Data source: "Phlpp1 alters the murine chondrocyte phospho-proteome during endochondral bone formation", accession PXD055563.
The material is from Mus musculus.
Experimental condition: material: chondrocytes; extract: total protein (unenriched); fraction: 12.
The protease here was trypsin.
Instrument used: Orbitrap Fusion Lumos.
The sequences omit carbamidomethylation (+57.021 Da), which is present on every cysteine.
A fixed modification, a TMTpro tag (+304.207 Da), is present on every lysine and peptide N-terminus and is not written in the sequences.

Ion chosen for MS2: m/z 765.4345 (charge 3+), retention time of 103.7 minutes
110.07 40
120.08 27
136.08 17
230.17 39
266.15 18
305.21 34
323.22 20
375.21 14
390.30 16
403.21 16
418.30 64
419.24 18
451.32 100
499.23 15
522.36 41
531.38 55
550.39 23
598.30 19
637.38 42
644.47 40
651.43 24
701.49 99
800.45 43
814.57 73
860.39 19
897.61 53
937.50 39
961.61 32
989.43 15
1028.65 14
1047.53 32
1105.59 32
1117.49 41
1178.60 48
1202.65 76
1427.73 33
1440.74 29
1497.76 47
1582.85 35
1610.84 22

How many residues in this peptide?
A total of 15 residues.

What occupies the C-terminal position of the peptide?
Lysine [K].

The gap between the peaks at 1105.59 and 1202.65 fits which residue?
Gap: 97.06 | Match: proline (P) | Residue mass: 97.05

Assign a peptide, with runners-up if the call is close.
#1 LILGLM(ox)MPPAHYDAK (probable, 95%)

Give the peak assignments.
* 451.32 = y(1)
* 701.49 = b(4)
* 1202.65 = y(8)
* 814.57 = b(5)
* 418.30 = b(1)
* 531.38 = b(2)
* 897.61 = b(6)-64
* 800.45 = y(4)
* 637.38 = y(3)
* 522.36 = y(2)
* 110.07 = imm. H
* 644.47 = b(3)
* 937.50 = y(5)
* 305.21 = whole tag
* 1105.59 = y(7)
* 961.61 = b(6)
* 266.15 = int PPA
* 136.08 = imm. Y
* 390.30 = a(1)
* 403.21 = int PPAH
* 1028.65 = b(7)-64

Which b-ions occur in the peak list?
b1, b2, b3, b4, b5 and b6.

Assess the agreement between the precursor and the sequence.
The calculated m/z comes out at 765.4347, for an error of -0.3 ppm.

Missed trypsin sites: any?
None were missed.